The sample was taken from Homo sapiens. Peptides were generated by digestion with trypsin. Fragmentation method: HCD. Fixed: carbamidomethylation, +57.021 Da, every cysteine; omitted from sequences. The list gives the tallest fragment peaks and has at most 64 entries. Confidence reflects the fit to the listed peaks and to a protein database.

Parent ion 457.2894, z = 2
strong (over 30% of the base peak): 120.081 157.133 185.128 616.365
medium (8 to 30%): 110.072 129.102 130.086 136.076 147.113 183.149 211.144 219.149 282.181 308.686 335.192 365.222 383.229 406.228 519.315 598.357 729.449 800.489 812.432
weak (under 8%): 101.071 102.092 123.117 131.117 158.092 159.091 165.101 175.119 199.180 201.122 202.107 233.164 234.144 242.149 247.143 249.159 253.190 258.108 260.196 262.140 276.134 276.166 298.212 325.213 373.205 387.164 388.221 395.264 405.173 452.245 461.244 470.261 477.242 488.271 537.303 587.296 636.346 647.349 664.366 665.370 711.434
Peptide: IALPLATSK (prob. 99%)
Modifications: none
Formula: C42H76N10O12
Theoretical neutral mass: 912.5644 Da
Precursor error: -0.2 ppm
Share of listed intensity explained: 68%
Bond coverage: 8 of 8
Protein: Outer dynein arm-docking complex subunit 3 (ODAD3, A5D8V7)
Residues: 546-554
Taxon: Homo sapiens
Order taken from the database: none
Fragment assignments: 129.102 [y1-H2O], 130.086 [y1-NH3], 147.113 [y1], 157.133 [a2], 183.149 [internal-LP-CO], 185.128 [b2], 211.144 [internal-LP], 234.144 [y2], 282.181 [internal-ALP], 298.212 [b3], 308.686 [y6^2], 335.192 [y3], 373.205 [internal-LATS], 383.229 [internal-PLAT], 388.221 [y4-H2O], 395.264 [b4], 406.228 [y4], 470.261 [internal-PLATS], 519.315 [y5], 598.357 [y6-H2O], 616.365 [y6], 711.434 [y7-H2O], 729.449 [y7], 800.489 [y8]